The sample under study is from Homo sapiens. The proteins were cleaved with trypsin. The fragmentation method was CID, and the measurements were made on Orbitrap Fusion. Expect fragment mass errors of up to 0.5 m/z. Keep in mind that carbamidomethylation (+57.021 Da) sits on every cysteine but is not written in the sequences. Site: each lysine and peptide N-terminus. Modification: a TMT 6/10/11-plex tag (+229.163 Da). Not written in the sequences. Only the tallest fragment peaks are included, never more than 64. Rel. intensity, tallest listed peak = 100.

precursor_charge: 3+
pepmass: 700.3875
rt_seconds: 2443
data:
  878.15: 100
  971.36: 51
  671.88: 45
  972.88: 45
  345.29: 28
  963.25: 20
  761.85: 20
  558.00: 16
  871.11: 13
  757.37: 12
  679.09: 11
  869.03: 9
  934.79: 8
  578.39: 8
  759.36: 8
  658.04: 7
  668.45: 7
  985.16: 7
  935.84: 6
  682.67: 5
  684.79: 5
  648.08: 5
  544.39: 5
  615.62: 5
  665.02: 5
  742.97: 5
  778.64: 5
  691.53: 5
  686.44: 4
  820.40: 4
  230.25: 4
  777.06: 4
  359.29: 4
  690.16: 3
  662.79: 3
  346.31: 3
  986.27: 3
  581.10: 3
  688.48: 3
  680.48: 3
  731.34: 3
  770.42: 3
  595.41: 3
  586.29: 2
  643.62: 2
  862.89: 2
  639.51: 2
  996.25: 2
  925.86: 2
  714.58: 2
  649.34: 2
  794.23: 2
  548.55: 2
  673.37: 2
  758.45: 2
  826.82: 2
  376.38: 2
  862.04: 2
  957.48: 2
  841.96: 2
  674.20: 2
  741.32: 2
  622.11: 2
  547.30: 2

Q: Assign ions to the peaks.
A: 345.29 [y3]; 547.30 [y5]; 757.37 [y7]; 558.00 [y8++]; 714.58 [y11++]; 742.97 [y12++]; 778.64 [y13++]; 871.11 [y15++]; 359.29 [b1]; 544.39 [b3]; 759.36 [b6]; 671.88 [b9++]; 777.06 [b11++]; 820.40 [b12++]; 878.15 [b13++]; 934.79 [b14++]; 963.25 [b15++]; 869.03 [b13-H2O++]; 758.45 [y7 13C]

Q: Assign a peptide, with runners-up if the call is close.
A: EGQAGSPEKPLSDLGR
Assignment confidence: near certain

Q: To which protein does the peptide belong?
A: Histone acetyltransferase KAT6A (KAT6A, Q92794), residues 673 to 688; it is shared, with other genes numbering 1.